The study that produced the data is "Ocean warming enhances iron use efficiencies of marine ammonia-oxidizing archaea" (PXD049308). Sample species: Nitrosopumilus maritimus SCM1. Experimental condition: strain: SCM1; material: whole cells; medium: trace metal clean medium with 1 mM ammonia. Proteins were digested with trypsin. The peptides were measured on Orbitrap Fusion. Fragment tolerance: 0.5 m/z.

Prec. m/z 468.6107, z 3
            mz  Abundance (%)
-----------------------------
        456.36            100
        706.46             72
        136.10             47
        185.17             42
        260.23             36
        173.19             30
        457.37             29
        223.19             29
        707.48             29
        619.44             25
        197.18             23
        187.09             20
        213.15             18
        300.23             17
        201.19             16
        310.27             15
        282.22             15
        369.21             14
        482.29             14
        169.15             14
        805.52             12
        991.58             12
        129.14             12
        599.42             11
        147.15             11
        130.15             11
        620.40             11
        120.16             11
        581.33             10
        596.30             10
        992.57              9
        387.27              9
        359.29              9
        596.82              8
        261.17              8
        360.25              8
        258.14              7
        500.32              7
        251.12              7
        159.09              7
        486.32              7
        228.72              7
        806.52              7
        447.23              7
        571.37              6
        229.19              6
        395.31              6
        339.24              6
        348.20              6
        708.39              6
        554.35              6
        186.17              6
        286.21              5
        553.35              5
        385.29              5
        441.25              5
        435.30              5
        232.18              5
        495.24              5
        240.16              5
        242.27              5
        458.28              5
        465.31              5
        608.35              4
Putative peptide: LVSIGEVSYPVLK, confident
Mods: none | Elemental formula: C66H110N14O19 | Monoisotopic mass: 1402.8072 Da | Explained intensity: 62% | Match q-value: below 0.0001 | Organism: Nitrosopumilus maritimus | Measured neutral mass: 1402.810 Da | Stretches of unproven order: L1-V2, G5-E6
Annotated peaks:
147.15 → y1
260.23 → y2
359.29 → y3
456.36 → y4
228.72 → y4(2+)
619.44 → y5
310.27 → y5(2+)
706.46 → y6
805.52 → y7
991.58 → y9
596.30 → y11(2+)
213.15 → b2
300.23 → b3
599.42 → b6
129.14 → y1-18
242.27 → y2-18
282.22 → b3-18
395.31 → b4-18
581.33 → b6-18
185.17 → a2
136.10 → Y immonium
457.37 → y4 M+1
620.40 → y5 M+1
707.48 → y6 M+1
806.52 → y7 M+1
992.57 → y9 M+1